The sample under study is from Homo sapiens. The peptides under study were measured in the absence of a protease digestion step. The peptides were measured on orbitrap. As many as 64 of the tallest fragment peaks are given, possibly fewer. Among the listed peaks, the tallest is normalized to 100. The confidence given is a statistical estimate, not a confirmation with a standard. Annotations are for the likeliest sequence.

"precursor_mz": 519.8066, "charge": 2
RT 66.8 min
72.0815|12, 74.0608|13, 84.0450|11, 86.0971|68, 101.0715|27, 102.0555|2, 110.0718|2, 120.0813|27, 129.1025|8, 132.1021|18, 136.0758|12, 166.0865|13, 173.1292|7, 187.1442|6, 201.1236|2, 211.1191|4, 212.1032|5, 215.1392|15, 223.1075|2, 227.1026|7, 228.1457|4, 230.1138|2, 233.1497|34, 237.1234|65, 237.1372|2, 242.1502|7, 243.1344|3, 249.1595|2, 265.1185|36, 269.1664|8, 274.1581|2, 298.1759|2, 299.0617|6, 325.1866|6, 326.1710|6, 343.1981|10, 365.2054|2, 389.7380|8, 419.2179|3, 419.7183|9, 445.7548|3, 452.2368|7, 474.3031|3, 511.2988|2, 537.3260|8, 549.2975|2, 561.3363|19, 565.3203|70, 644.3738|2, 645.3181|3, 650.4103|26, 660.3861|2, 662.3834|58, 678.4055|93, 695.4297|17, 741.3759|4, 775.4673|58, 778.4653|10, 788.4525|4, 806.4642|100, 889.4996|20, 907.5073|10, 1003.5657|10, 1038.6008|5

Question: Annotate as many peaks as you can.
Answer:
  74.0608 imm(T)
  84.0450 imm(Q-NH3)
  86.0971 imm(L/I)
  101.0715 imm(Q)
  110.0718 imm(H)
  132.1021 y1
  173.1292 SL-CO internal
  201.1236 SL internal
  211.1191 b2-NH3
  212.1032 QT-H2O internal
  215.1392 y2-H2O
  228.1457 b2
  230.1138 QT internal
  233.1497 y2
  242.1502 LQ internal
  274.1581 b5-H2O(2+)
  343.1981 y3-H2O
  365.2054 b3
  452.2368 b4
  511.2988 precursor-NH3(2+)
  537.3260 a5
  565.3203 b5
  650.4103 a6
  678.4055 b6
  778.4653 a7
  788.4525 b7-H2O
  806.4642 b7
  889.4996 b8-H2O
  907.5073 b8
  1038.6008 precursor

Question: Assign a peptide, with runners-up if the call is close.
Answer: {"ARHSLLQTL": 0.99}
Another precursor seems to contribute: TYITSVSRL, charge 2, m/z 520.29; its peaks: b2 265.1185, y4 474.3031, y5 561.3363, y6 662.3834, y7 775.4673